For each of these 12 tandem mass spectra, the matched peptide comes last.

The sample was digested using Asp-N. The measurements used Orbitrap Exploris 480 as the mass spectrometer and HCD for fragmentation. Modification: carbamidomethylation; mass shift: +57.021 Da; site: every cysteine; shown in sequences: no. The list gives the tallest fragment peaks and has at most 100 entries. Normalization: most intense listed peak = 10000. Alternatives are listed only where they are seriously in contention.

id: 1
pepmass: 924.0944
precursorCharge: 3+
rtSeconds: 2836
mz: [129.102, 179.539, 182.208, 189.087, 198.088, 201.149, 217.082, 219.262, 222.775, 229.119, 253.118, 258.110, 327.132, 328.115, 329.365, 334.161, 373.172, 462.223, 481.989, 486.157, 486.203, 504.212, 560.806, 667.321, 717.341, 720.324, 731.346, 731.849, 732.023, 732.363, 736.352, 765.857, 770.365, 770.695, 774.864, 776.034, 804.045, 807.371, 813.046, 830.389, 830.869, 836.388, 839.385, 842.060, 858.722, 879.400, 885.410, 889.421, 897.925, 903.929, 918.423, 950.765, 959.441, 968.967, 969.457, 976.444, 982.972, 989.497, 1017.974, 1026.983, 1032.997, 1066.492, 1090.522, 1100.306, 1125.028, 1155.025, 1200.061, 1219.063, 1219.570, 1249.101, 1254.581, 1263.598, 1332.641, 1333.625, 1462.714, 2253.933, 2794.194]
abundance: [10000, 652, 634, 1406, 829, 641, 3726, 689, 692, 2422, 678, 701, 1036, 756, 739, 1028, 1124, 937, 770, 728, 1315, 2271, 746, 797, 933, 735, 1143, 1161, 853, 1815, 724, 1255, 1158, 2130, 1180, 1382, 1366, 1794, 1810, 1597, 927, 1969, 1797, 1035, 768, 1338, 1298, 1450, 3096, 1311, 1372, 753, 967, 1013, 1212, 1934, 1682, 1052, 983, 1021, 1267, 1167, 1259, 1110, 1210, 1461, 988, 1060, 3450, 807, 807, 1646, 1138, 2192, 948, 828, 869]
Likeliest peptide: DEKMQSSGIPNGGHIRQESQEQSEV
Confidence: 90%
Formula: C111H180N36O45S | Error: -0.4 ppm | Cleavages seen: 10 of 24
Peak identities: y3 334.161, y4 462.223, y10 1219.570, y11 1332.641, y16 2+ 897.925, y23 2+ 1263.598, b3 373.172, b4 504.212, b9 976.444, b18 2+ 982.972, b20 2+ 1090.522, b21 2+ 1155.025, b22 2+ 1219.063, y2-H2O 229.119, y16-NH3 2+ 889.421, y21-H2O 2+ 1125.028, y23-H2O 2+ 1254.581, b4-H2O 486.203, b19-NH3 2+ 1017.974, a2 217.082, parent-NH3 3+ 918.423

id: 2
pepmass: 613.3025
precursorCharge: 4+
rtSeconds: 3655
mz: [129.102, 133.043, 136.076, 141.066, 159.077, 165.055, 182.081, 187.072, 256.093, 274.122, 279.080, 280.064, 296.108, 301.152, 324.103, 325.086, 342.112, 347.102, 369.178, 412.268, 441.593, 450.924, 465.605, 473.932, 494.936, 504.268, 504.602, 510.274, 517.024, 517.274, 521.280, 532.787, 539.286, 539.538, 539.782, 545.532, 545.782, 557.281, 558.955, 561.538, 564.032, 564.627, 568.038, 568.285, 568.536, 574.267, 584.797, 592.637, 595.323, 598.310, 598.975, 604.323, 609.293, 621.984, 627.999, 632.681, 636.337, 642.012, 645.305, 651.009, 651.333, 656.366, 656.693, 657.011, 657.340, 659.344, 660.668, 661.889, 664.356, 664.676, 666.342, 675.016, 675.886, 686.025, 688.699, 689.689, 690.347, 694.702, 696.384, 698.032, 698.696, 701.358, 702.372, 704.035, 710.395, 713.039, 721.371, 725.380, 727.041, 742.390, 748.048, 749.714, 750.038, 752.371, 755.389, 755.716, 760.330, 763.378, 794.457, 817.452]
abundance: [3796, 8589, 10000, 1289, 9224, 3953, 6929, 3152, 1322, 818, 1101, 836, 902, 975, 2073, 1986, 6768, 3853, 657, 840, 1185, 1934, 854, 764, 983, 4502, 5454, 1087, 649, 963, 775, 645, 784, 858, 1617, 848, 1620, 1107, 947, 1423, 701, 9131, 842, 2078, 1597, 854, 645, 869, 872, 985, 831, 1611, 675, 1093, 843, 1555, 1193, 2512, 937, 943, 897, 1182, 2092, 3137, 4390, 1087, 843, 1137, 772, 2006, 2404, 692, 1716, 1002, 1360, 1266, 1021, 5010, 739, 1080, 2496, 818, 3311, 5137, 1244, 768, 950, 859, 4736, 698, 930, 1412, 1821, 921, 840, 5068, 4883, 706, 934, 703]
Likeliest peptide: DACLKGNFRGRRYKCLICY
Confidence: 99%
Formula: C105H168N34O28S3 | Error: -4.9 ppm | Cleavages seen: 9 of 18
Peak identities: y1 182.081, y2 342.112, y4 568.285, y9 2+ 666.342, y12 3+ 564.627, y15 3+ 664.356, y17 3+ 755.389, b2 187.072, b3 347.102, b6 645.305, y2-H2O 324.103, a2 159.077, imm C(cam) 133.043, imm Y 136.076

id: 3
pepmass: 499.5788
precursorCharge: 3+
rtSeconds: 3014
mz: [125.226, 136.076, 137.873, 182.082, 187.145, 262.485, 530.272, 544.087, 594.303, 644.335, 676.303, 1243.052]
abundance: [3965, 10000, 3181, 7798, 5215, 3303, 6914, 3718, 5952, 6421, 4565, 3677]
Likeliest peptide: DERFQNLRQQY
Confidence: 90%
Formula: C64H97N21O21 | Error: -1.5 ppm | Cleavages seen: 4 of 10
Peak identities: y1 182.082, y4 594.303, b5 676.303, b8 2+ 530.272, imm Y 136.076

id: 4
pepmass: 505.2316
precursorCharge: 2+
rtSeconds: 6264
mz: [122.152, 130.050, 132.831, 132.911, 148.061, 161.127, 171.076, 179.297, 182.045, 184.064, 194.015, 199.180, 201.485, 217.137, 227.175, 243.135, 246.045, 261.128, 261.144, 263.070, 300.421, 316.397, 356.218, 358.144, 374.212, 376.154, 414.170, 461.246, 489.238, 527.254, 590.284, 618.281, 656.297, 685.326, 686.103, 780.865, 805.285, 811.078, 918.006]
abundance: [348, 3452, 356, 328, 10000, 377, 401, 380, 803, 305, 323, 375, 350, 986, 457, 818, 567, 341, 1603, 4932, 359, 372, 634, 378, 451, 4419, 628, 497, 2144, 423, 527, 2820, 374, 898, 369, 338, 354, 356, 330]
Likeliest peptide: DM[Oxidation]LLEMLE
Confidence: 99%
Formula: C42H72N8O16S2 | Error: -2.1 ppm | Cleavages seen: 6 of 7
Peak identities: y1 148.061, y2 261.144, b2 263.070, b3 376.154, b4 489.238, b5 618.281, y1-H2O 130.050, y2-H2O 243.135, b3-H2O 358.144, b6-CH4SO 685.326, a4 461.246, a5 590.284, int LL-CO 199.180, int LL 227.175, int M[Oxidation]L 261.128, int LLE 356.218, int M[Oxidation]LL 374.212

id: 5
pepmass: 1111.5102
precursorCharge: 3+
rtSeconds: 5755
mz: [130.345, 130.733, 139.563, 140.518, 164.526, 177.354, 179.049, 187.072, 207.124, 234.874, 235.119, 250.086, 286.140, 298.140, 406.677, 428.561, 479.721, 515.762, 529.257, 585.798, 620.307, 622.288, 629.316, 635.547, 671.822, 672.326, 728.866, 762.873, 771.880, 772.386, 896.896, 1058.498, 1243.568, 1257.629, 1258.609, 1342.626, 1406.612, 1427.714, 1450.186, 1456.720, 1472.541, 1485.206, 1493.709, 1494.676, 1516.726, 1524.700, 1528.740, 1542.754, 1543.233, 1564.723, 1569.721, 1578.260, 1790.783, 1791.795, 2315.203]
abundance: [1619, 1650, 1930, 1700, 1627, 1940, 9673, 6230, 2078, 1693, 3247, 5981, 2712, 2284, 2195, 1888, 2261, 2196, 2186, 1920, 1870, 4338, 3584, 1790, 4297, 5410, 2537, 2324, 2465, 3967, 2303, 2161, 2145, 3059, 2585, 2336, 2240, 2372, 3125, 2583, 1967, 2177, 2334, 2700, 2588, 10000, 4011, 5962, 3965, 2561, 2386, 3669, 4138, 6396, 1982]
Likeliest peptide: DAVPHPRFYCVLSPEASEDDLNRLDSVAC
Confidence: 90%
Formula: C142H218N40O49S2 | Error: -4.5 ppm | Cleavages seen: 8 of 28
Peak identities: y1 179.049, y2 250.086, y12 1406.612, y16 1790.783, b2 187.072, b3 286.140, b10 1243.568, b10 2+ 622.288, b11 1342.626, b11 2+ 671.822, b13 1542.754, b13 2+ 771.880, y27-H2O 2+ 1564.723, b13-H2O 2+ 762.873, int PEA 298.140, b11 2+ isotope 672.326, b13 2+ isotope 772.386, y16 isotope 1791.795

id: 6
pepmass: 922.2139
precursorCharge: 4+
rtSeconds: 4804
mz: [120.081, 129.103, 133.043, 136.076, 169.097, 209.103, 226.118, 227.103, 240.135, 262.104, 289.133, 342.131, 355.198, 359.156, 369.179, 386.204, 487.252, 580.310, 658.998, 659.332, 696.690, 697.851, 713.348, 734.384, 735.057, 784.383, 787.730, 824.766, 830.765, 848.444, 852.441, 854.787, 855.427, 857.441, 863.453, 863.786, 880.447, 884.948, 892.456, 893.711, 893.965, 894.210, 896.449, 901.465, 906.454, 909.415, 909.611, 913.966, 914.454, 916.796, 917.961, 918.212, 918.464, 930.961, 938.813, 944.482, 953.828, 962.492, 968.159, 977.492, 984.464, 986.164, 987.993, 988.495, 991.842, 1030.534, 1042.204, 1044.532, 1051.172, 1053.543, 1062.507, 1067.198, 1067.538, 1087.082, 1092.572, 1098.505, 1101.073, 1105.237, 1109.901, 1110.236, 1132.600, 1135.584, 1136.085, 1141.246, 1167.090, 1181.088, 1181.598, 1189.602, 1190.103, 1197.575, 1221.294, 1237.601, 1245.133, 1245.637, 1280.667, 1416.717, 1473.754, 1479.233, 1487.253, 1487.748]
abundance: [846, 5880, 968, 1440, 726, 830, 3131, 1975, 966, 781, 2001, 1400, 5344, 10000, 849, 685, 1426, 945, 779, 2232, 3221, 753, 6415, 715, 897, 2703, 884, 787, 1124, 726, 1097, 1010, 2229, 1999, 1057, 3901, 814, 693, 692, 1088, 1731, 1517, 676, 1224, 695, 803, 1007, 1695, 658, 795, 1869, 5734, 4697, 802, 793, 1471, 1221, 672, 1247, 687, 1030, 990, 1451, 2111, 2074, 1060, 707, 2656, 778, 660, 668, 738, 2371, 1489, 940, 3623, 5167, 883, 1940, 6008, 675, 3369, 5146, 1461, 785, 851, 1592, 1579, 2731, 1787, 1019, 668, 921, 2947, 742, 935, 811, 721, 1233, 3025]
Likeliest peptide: DRVYHQLMGHRPQLENLLCKVNEAAPEKPQD
Confidence: 99%
Formula: C158H253N49O49S2 | Error: +0.3 ppm | Cleavages seen: 15 of 30
Peak identities: y2 262.104, y3 359.156, y4 487.252, y6 713.348, y7 784.383, y8 855.427, y9 984.464, y10 1098.505, y11 1197.575, b10 1237.601, b15 2+ 930.961, b16 2+ 987.993, b16 3+ 658.998, b17 2+ 1044.532, b17 3+ 696.690, b18 2+ 1101.073, b18 3+ 734.384, b19 2+ 1181.088, b19 3+ 787.730, b20 2+ 1245.133, b21 3+ 863.453, b22 3+ 901.465, b23 3+ 944.482, b24 3+ 968.159, b25 2+ 1487.253, b25 3+ 991.842, b27 3+ 1067.198, b28 3+ 1109.901, y3-NH3 342.131, b14-H2O 2+ 857.441, b18-NH3 2+ 1092.572, parent-NH3 4+ 917.961, int AAP 240.135, int PEK 355.198, int EAAP 369.179, int PEKPQ 580.310, imm C(cam) 133.043, imm Y 136.076, parent-NH3 4+ isotope 918.212, parent-NH3 4+ 2nd isotope 918.464, b16 2+ isotope 988.495, b27 3+ isotope 1067.538, b28 3+ isotope 1110.236, b19 2+ isotope 1181.598, b25 2+ isotope 1487.748

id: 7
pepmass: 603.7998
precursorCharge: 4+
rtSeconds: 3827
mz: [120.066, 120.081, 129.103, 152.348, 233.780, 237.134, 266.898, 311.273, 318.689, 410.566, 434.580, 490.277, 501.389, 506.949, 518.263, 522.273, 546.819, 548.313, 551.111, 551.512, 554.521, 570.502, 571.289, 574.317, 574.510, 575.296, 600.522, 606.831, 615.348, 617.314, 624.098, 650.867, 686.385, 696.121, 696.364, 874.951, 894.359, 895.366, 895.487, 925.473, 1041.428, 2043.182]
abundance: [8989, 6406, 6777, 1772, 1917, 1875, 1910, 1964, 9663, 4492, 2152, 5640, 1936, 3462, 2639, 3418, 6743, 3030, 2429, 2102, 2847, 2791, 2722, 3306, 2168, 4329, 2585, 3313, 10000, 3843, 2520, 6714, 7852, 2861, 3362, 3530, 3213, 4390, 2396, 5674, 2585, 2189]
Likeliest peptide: DPNHVTDDFAAHLTLEHRAPR
Confidence: 90%
Formula: C104H158N34O33 | Error: -1.2 ppm | Cleavages seen: 10 of 20
Peak identities: y5 2+ 318.689, y8 2+ 490.277, y9 2+ 546.819, y10 2+ 615.348, y10 3+ 410.566, y11 2+ 650.867, y12 2+ 686.385, y13 3+ 506.949, y15 2+ 874.951, y16 2+ 925.473, y16 3+ 617.314, y18 4+ 522.273, b8 894.359, b9 1041.428, y10-NH3 2+ 606.831, int HV 237.134, imm F 120.081

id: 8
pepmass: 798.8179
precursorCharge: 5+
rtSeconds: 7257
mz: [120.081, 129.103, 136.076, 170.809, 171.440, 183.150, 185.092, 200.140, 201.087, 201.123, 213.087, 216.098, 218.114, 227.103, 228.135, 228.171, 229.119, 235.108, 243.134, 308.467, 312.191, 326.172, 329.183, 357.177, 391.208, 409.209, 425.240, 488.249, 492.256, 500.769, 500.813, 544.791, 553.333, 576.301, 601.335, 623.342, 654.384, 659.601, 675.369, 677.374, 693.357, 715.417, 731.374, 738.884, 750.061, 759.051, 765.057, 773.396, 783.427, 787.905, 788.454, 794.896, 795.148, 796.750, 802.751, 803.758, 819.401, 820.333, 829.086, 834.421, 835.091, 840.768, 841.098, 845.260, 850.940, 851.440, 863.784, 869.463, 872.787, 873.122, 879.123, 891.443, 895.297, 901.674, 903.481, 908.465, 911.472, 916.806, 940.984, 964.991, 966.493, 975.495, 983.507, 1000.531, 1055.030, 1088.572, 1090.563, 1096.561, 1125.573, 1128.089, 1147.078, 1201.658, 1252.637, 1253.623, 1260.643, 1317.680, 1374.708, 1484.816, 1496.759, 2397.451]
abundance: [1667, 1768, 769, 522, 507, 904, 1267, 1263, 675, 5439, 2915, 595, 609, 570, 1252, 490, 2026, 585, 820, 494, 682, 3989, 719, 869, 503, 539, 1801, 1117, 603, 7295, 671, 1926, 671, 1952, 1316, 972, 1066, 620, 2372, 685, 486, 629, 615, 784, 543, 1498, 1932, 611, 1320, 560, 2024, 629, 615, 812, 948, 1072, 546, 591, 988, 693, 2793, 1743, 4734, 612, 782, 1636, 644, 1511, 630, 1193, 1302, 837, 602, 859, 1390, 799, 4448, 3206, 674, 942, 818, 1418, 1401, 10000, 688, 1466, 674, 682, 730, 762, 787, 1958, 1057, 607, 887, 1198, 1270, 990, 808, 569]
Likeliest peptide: DLPLTTPKQKDDFMNAIKSFETLNIEPDIVKTEQA
Confidence: 90%
Formula: C177H285N43O59S | Error: +4.7 ppm | Cleavages seen: 12 of 34
Peak identities: y2 218.114, y5 576.301, y6 675.369, y7 788.454, y8 903.481, y9 1000.531, y9 2+ 500.769, b2 229.119, b3 326.172, b17 2+ 964.991, b22 3+ 841.098, b23 2+ 1317.680, b24 2+ 1374.708, b24 3+ 916.806, y2-NH3 201.087, y6-H2O 2+ 329.183, y9-NH3 983.507, y9-NH3 2+ 492.256, b6-H2O 623.342, b8-NH3 2+ 425.240, b22-NH3 2+ 1252.637, a2 201.123, int PD-CO 185.092, int LN-CO 200.140, int PD 213.087, int EP 227.103, int LN 228.135, int VK 228.171, int SF 235.108, int IE 243.134, int PLT 312.191, int NIE 357.177, int PDIVK 553.333, int PDIVKT 654.384, imm F 120.081

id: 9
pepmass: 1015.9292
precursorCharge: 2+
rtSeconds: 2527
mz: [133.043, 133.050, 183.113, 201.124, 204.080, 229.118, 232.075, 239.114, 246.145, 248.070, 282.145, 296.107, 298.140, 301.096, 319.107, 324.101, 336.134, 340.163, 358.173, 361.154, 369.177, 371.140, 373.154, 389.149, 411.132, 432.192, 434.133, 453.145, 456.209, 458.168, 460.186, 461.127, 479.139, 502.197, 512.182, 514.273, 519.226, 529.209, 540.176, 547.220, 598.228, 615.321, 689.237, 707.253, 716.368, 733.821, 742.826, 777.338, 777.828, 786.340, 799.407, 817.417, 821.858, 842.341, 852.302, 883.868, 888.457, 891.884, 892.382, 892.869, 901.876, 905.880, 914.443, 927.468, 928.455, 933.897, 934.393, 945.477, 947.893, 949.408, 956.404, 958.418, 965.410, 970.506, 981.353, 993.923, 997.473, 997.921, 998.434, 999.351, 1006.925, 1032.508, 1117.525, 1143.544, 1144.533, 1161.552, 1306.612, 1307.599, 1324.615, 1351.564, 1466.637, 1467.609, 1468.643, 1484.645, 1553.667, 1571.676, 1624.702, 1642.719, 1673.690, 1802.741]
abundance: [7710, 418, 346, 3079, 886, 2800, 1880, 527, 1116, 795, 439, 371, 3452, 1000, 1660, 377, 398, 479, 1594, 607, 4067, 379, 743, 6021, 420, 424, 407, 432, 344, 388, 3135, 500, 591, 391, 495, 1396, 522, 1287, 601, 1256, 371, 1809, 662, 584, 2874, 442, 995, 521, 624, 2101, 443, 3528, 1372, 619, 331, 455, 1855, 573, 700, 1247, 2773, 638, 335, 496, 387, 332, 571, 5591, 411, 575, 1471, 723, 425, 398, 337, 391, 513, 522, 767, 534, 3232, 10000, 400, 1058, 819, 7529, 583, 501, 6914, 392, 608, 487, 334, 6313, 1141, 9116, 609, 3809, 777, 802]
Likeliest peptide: DLCASCYESGATTTRHTT
Confidence: 99%
Formula: C80H127N25O33S2 | Error: -1.5 ppm | Cleavages seen: 17 of 17
Peak identities: y3 358.173, y4 514.273, y5 615.321, y6 716.368, y7 817.417, y8 888.457, y9 945.477, y10 1032.508, y11 1161.552, y12 1324.615, y13 1484.645, y13 2+ 742.826, y14 1571.676, y14 2+ 786.340, y15 1642.719, y15 2+ 821.858, y16 1802.741, y16 2+ 901.876, y17 2+ 958.418, b2 229.118, b3 389.149, b4 460.186, b5 547.220, b6 707.253, b8 999.351, b15 1673.690, b16 2+ 905.880, b17 2+ 956.404, y3-H2O 340.163, y7-H2O 799.407, y9-H2O 927.468, y9-NH3 928.455, y11-H2O 1143.544, y11-NH3 1144.533, y12-H2O 1306.612, y12-NH3 1307.599, y13-H2O 1466.637, y13-NH3 1467.609, y13-H2O 2+ 733.821, y14-H2O 1553.667, y14-H2O 2+ 777.338, y14-NH3 2+ 777.828, y15-H2O 1624.702, y16-H2O 2+ 892.869, y17-H2O 2+ 949.408, b3-H2O 371.140, b5-H2O 529.209, b6-H2O 689.237, b7-H2O 852.302, b8-H2O 981.353, b17-NH3 2+ 947.893, a2 201.124, a3 361.154, a4 432.192, a5 519.226, parent-H2O 2+ 1006.925, int CA-CO 204.080, int CA 232.075, int HT 239.114, int SC 248.070, int CY-CO 296.107, int CAS-H2O 301.096, int CAS 319.107, int CY 324.101, int SCY 411.132, int CYE 453.145, int CASC 479.139, int SCYE 540.176, imm C(cam) 133.043

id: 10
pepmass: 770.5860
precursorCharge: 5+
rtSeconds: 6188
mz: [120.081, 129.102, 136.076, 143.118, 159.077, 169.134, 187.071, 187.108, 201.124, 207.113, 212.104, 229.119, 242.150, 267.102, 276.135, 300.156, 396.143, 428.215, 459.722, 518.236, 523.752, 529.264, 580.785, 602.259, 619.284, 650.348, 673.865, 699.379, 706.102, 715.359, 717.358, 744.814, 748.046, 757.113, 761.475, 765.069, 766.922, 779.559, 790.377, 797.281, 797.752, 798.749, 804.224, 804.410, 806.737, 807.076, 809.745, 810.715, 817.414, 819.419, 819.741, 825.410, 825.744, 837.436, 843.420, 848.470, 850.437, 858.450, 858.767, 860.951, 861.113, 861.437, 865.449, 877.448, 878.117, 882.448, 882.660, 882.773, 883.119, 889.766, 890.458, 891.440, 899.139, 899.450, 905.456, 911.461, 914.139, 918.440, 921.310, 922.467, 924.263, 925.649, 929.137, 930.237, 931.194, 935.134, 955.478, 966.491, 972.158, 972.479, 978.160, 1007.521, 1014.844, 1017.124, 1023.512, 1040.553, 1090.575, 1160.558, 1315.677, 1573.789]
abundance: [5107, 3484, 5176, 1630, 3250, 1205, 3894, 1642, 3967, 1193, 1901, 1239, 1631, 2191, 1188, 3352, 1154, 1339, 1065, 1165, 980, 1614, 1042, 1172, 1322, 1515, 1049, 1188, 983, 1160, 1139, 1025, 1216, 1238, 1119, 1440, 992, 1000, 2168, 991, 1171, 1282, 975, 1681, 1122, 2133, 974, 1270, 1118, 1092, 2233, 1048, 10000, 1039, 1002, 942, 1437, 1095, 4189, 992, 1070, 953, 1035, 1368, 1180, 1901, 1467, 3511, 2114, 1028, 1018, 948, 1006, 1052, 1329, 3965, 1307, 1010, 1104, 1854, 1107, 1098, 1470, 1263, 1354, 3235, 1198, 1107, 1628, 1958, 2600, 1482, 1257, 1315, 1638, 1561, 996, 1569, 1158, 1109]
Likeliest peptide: DAIQTNFQQASAVGSSSRAQQALSELHTVEKAVEM[Oxidation]T
Confidence: 90%
Formula: C160H262N48O60S | Error: +7.5 ppm | Cleavages seen: 18 of 35
Peak identities: y2 267.102, y3 396.143, y8 922.467, y9 1023.512, y10 1160.558, y10 2+ 580.785, y15 2+ 837.436, y22 3+ 806.737, y23 3+ 825.744, y24 3+ 858.767, y25 3+ 882.448, y26 3+ 911.461, y27 3+ 935.134, b2 187.071, b3 300.156, b4 428.215, b5 529.264, b7 790.377, b8 918.440, a2 159.077, int NFQQ 518.236, imm F 120.081, y22 3+ isotope 807.076

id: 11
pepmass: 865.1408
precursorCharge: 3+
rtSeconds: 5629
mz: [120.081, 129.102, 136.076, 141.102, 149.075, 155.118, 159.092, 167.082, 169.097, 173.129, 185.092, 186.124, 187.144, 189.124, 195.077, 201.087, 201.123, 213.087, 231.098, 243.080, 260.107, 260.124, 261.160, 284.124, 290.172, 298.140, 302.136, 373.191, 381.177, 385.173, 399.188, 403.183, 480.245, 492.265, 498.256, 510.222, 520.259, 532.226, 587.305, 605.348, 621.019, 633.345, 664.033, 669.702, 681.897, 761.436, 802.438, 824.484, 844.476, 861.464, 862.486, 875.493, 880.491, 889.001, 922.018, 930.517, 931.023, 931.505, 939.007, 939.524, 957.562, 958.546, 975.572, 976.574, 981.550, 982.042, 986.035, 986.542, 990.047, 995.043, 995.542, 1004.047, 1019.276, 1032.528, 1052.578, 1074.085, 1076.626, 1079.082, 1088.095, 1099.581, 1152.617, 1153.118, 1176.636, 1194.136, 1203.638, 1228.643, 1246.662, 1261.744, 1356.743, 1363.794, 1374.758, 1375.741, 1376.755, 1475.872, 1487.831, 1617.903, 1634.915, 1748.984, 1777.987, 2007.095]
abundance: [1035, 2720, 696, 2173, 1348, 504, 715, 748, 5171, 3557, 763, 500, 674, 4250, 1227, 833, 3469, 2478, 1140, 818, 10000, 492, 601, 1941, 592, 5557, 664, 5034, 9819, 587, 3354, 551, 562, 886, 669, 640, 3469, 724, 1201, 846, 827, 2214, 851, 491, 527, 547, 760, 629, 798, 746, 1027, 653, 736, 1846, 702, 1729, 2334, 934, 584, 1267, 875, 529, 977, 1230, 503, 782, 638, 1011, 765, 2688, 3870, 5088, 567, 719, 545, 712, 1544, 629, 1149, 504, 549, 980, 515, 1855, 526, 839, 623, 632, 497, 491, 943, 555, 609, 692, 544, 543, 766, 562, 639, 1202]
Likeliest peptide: MQIFIKTLTGKTITAETEPAETVA
Confidence: 90%
Formula: C115H193N27O38S | Error: +11.0 ppm | Cleavages seen: 19 of 23
Peak identities: y2 189.124, y3 290.172, y6 587.305, b2 260.107, b3 373.191, b4 520.259, b5 633.345, b6 761.436, b7 862.486, b8 975.572, b9 1076.626, b11 1261.744, b12 2+ 681.897, b13 1475.872, b15 2+ 824.484, b16 2+ 889.001, b17 2+ 939.524, b18 2007.095, b18 2+ 1004.047, b19 2+ 1052.578, b20 2+ 1088.095, b21 2+ 1152.617, b2-NH3 243.080, b7-H2O 844.476, b8-H2O 957.562, b8-NH3 958.546, b16-NH3 2+ 880.491, b17-H2O 2+ 930.517, b17-NH3 2+ 931.023, b18-H2O 2+ 995.043, b18-NH3 2+ 995.542, b20-H2O 2+ 1079.082, b22-H2O 2+ 1194.136, a4 492.265, a5 605.348, int PA-CO 141.102, int PA 169.097, int TV-CO 173.129, int GK 186.124, int AE 201.087, int TV 201.123, int ET-H2O 213.087, int ET 231.098, int IF 261.160, int TAE-H2O 284.124, int EPA 298.140, int TAE 302.136, int TEPA 399.188, int TAET 403.183, int PAETV 498.256, imm F 120.081, b21 2+ isotope 1153.118

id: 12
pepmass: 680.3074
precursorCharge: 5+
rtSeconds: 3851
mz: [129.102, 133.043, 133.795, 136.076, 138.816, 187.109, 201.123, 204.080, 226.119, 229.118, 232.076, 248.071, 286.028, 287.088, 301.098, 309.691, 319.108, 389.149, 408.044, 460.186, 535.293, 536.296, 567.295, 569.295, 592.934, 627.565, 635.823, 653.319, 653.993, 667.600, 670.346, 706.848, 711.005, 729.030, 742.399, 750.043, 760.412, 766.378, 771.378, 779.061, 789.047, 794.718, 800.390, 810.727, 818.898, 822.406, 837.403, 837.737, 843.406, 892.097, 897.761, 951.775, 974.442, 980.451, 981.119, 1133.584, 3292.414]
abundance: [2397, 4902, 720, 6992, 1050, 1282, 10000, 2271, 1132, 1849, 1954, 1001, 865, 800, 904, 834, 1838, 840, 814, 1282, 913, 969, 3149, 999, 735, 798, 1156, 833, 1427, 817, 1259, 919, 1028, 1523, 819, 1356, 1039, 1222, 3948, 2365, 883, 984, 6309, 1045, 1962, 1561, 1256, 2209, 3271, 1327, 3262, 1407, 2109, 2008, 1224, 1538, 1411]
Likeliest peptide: DLCASCYESGATTTRHTTDHPM[Oxidation]QCILTRV
Confidence: 90%
Formula: C137H221N43O50S4 | Error: +1.5 ppm | Cleavages seen: 9 of 28
Peak identities: y9 1133.584, y9 2+ 567.295, y10 2+ 635.823, y20 3+ 771.378, y21 3+ 800.390, y22 3+ 843.406, y23 3+ 897.761, b2 229.118, b3 389.149, b4 460.186, y9-CH4SO 2+ 535.293, a2 201.123, int CA-CO 204.080, int CA 232.076, int SC 248.071, int CAS-H2O 301.098, int CAS 319.108, imm C(cam) 133.043, imm Y 136.076